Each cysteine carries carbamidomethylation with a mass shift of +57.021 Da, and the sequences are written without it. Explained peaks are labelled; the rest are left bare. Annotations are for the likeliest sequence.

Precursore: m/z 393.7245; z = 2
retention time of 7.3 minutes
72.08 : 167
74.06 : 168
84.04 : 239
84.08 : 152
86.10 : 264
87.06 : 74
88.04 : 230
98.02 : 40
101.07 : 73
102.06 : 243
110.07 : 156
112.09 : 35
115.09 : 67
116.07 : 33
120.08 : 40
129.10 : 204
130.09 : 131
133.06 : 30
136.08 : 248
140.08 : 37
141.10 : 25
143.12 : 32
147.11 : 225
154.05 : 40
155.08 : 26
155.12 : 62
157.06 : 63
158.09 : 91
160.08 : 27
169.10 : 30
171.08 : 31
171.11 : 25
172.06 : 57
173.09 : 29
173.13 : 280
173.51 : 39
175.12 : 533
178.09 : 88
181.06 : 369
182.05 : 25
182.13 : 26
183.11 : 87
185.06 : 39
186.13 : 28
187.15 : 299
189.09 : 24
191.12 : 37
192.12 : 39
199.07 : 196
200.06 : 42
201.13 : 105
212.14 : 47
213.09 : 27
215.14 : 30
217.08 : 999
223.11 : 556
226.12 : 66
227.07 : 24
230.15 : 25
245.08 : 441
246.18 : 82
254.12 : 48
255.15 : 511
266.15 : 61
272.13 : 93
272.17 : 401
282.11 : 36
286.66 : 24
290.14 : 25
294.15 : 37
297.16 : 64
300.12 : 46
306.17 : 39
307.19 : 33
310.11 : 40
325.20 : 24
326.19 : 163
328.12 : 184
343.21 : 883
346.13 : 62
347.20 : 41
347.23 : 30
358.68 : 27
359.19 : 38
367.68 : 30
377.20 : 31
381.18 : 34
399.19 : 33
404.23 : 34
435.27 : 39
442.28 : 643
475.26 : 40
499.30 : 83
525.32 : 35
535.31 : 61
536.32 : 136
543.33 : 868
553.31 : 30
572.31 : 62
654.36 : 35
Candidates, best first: unassigned

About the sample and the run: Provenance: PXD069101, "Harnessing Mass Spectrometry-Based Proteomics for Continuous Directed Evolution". The sample was prepared from Saccharomyces cerevisiae. Yeast OrthoRep populations carrying the Arabidopsis methionine synthases AtMS1 or AtMS2 were continuously evolved under rising selenomethionine in methionine-free medium. Label-free untargeted proteomics compared evolved with unevolved (starter) populations of each enzyme to assess target enzyme abundance and host methionine metabolic adaptation. Conditions of this sample: method: nano C18 LC, Orbitrap Fusion DDA, label-free. The sample was digested using trypsin. For these spectra the fragmentation method was HCD.